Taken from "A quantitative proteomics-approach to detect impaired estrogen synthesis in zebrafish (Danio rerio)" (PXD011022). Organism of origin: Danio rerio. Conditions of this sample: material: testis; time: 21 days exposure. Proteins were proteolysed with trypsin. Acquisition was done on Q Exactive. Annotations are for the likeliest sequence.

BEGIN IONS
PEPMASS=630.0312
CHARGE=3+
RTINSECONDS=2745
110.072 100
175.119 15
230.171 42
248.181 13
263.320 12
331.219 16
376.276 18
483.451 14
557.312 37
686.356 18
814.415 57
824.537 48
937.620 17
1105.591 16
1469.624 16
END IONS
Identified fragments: y1 (175.119), y8 (824.537), y9 (937.620), b1 (331.219), b3 (557.312), b4 (686.356), b5 (814.415), imm H (110.072), cleaved tag (230.171)
Possible identities: {"(tmt)-TPEEQHLGILGPVIR": "very high, 99%"}
Modifications: a TMT 6/10/11-plex tag on the N-terminus | Elemental formula: C82[13C]4H143N22[15N]O24 | Calculated mass: 1887.0781 Da | Mass error: -3.3 ppm | Bonds covered: 7 of 14 | Observed mass: 1887.072 Da